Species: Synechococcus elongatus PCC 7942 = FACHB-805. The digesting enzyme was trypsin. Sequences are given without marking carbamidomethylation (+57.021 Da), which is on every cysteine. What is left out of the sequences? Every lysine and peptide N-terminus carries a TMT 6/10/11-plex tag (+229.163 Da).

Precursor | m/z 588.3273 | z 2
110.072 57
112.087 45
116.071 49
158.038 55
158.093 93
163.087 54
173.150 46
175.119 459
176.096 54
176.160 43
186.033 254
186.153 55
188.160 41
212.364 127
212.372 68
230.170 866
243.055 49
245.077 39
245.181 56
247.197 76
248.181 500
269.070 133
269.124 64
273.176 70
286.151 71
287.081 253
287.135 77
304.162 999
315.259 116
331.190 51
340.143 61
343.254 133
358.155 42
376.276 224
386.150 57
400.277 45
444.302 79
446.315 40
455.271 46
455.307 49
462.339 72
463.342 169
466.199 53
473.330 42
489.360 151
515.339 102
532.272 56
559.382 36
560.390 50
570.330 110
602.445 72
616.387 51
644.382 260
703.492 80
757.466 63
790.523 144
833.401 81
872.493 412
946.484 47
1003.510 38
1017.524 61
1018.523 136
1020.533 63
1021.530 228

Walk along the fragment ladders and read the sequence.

Precursor m/z 588.3273 at 2+ works out to 1174.640 Da neutral mass.

y-ion series, C-terminus onward, starting at 19.018 (water plus a proton):
y1 175.119: +156.101 = R
y2 304.162: +129.043 = E
y4 532.272: +228.110 = perhaps D + L/I, or E + V, or M + P (order unknown)
y(n) 833.401: +301.129 = a gap, left open
Going from the last y ion to the whole peptide (MH+): 342.25 = L/I with the terminal +229.16

b series (read from the N-terminus; start 1.007, a proton):
b1 343.254: +342.247 = L/I with the terminal +229.16
b2 444.302: +101.048 = T
b3 515.339: +71.037 = A
b4 644.382: +129.043 = E
b5 757.466: +113.084 = L/I
b6 872.493: +115.027 = D
The last b ion falls 285.14 short of MH+ minus water, which corresponds to perhaps E + R, or V + W (order unknown)

LTAELDER, calculated mass 1174.640 Da, is the peptide that was matched. The masses do not tell L from I, so that choice is not read from the ladders.

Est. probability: 0.99
Fragment matches: y2+ = 304.162 | intact tag = 230.170 | y1+ = 175.119 | b6+ = 872.493 | b4+ = 644.382 | b1+ = 343.254 | a1+ = 315.259 | b3+ = 515.339 | y1-NH3+ = 158.093 | y7+ = 833.401 | b2+ = 444.302 | y2-NH3+ = 287.135 | y2-H2O+ = 286.151 | b5+ = 757.466 | y4+ = 532.272 | a4+ = 616.387 | imm(R-NH3) = 112.087